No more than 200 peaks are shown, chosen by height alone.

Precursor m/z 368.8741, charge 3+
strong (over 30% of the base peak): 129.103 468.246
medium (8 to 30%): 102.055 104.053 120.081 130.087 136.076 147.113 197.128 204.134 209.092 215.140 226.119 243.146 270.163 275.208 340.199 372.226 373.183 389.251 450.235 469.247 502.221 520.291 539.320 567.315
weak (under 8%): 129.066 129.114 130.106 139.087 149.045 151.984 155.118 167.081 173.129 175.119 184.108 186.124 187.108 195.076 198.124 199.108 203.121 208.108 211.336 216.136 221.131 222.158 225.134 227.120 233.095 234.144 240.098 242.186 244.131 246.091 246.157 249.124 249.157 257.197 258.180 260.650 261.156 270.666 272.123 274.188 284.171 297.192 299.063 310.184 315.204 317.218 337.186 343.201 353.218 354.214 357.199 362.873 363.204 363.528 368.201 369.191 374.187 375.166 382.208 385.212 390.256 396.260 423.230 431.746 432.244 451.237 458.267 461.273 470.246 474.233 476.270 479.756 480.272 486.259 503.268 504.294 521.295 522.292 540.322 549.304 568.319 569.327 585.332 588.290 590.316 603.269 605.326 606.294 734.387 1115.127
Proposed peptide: ELKDVMNKK - 0.99
Mods: none; Elemental formula: C47H85N13O15S; Intensity explained: 60%; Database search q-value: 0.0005; Measured neutral mass: 1103.600 Da
Fragment assignments: y1 = 147.113, y2 = 275.208, y3 = 389.251, y4 = 520.291, y4(2+) = 260.650, y5(2+) = 310.184, y6 = 734.387, y7(2+) = 431.746, b4 = 486.259, b8(2+) = 479.756, y1-H2O = 129.103, y1-NH3 = 130.087, y2-H2O = 257.197, y2-NH3 = 258.180, y3-NH3 = 372.226, y4-NH3 = 503.268, y7-NH3(2+) = 423.230, b3-H2O = 353.218, b4-H2O = 468.246, b5-H2O = 567.315, a1 = 102.055, a2 = 215.140, precursor-H2O(3+) = 362.873, internal KD-CO = 216.136, internal LK = 242.186, internal NK = 243.146, internal KD = 244.131, internal MN = 246.091, internal KDV = 343.201, internal MNK = 374.187, imm M = 104.053, y1-H2O 13C = 130.106, precursor-H2O(3+) 13C = 363.204, y3 13C = 390.256, y7(2+) 13C = 432.244, b4-H2O 13C = 469.247, b4-H2O 13C2 = 470.246, y4 13C = 521.295, b5-H2O 13C = 568.319, b5-H2O 13C2 = 569.327

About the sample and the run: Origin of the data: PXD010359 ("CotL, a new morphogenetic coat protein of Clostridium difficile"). Sample from Clostridioides difficile 630. Conditions of this sample: strain: 630; material: spores; extract: total spore proteins, urea 8 M. The peptides come from proteins digested with trypsin. Spectra were recorded on Q Exactive HF using HCD fragmentation.